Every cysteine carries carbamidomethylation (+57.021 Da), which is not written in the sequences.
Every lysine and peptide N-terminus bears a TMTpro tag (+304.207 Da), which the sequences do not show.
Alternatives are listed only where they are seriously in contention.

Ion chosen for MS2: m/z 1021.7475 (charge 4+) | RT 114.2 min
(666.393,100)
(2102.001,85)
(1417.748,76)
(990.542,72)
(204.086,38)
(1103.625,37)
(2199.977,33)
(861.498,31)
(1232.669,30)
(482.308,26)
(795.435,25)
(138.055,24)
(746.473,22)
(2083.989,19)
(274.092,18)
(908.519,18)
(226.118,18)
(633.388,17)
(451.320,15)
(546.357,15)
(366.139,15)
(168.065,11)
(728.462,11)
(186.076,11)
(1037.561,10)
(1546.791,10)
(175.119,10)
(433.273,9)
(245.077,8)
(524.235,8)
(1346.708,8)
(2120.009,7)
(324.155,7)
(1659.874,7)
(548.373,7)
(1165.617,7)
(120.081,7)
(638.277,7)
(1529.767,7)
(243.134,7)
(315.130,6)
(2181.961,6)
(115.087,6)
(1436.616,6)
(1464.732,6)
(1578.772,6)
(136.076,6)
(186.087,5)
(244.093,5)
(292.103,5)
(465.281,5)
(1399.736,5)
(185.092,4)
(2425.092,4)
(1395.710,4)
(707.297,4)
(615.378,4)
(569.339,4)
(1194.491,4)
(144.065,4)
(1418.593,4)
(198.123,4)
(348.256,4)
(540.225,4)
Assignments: 175.119 -> y1 +R | 482.308 -> y4 +PPL | 569.339 -> y5 +S | 666.393 -> y6 +P | 795.435 -> y7 +E | 908.519 -> y8 +L | 1037.561 -> y9 +E | 1165.617 -> y10 +Q | 1395.710 -> y12 +TE | 2199.977 -> y19 | 2425.092 -> y21 +PQ | 433.273 -> b1 +Q | 546.357 -> b2 +I | 633.388 -> b3 +S | 746.473 -> b4 +I | 861.498 -> b5 +D | 990.542 -> b6 +E | 1103.625 -> b7 +L | 1232.669 -> b8 +E | 1346.708 -> b9 +N | 1417.748 -> b10 +A | 1546.791 -> b11 +E | 1659.874 -> b12 +L | 465.281 -> y4-NH3 | 1464.732 -> y13-H3PO4 | 1578.772 -> y14-H3PO4 | 2102.001 -> y19-H3PO4 | 2181.961 -> y19-H2O | 615.378 -> b3-H2O | 728.462 -> b4-H2O | 1399.736 -> b10-H2O | 1529.767 -> b11-NH3 | 185.092 -> int(PS) | 186.087 -> int(NA) | 198.123 -> int(PQ-CO) | 226.118 -> int(PQ) | 243.134 -> int(EL) | 244.093 -> int(EN) | 245.077 -> int(DE) | 315.130 -> int(ENA) | 324.155 -> int(PPE) | 524.235 -> int(PPEAE) | 638.277 -> int(PPEAEN)
Suggested sequence: QISIDELENAELPQPPEAENS(ph)TEQELEPSPPLR 0.95
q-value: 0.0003; Source protein: Inositol 1,4,5-trisphosphate-gated calcium channel ITPR1 (Itpr1, P29994); Protein's organism: Rattus norvegicus

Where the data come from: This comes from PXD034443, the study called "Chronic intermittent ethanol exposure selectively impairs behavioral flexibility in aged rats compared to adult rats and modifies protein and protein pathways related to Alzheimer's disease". The sample under study is from Rattus norvegicus. Conditions of this sample: material: hippocampus; time: aged (70 weeks old at start); extract: phosphopeptide enrichment; tmt mix: ethanol gavage and water gavage rats; fraction: 5. Protease for the digest: trypsin. What were the spectra measured on? Q Exactive HF.